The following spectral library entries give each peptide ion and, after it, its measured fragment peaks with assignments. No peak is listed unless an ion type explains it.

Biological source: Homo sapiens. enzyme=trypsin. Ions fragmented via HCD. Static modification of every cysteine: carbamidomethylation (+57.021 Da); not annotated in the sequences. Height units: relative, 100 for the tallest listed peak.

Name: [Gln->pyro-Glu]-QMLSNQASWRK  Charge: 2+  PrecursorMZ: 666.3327
(101.072,11) = Imm-Q
(129.103,40) = y1-H2O
(130.087,28) = y1-NH3
(147.113,10) = y1
(159.077,7) = int. AS
(173.129,12) = int. LS-CO
(183.113,14) = int. LS-H2O
(201.124,14) = int. LS
(245.129,26) = int. ML
(303.213,36) = y2
(328.171,12) = a3
(356.164,40) = b3
(443.195,11) = b4
(488.750,41) = y8 2+
(489.298,11) = y3
(545.291,26) = y9 2+
(557.237,11) = b5
(576.326,100) = y4
(647.364,94) = y5
(657.826,21) = precursor-NH3 2+
(685.292,13) = b6
(756.332,10) = b7
(758.385,8) = y6-NH3
(775.429,52) = y6
(889.466,60) = y7
(976.494,43) = y8
(1185.528,9) = b10
Certainty: 0.99